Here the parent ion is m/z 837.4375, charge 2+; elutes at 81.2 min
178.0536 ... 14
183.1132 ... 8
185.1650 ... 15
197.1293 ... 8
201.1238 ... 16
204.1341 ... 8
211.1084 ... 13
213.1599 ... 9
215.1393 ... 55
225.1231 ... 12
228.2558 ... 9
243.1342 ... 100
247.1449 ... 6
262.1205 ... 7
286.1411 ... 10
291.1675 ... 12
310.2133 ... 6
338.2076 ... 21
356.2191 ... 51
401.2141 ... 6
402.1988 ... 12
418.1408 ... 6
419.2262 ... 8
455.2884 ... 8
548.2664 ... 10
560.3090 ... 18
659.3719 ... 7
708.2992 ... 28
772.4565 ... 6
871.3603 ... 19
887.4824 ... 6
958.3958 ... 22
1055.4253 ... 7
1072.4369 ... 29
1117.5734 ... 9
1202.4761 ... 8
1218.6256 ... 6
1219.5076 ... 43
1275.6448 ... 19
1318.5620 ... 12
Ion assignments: 201.1238 [a2], 211.1084 [b2-H2O], 286.1411 [b3], 560.3090 [y5], 659.3719 [y6], 772.4565 [y7], 887.4824 [y8], 1117.5734 [y10], 1218.6256 [y11], 1275.6448 [y12]
Candidate: EVGLGTTEDLVGENIK
Certainty: confident
Modifications: none | Elemental formula: C71H120N18O28 | Calculated mass: 1672.8519 Da | Precursor error: +5.1 ppm | Intensity explained: 16% | Backbone bonds with an ion: 8 of 15 | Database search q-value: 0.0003 | Precursor neutral mass: 1672.860 Da

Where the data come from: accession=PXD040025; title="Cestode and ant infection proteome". Source species: Temnothorax nylanderi. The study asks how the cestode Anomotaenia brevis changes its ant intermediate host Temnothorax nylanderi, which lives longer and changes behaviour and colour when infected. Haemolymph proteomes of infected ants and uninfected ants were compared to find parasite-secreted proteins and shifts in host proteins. The peptides result from digestion with trypsin. Measured on Q Exactive HF (HCD).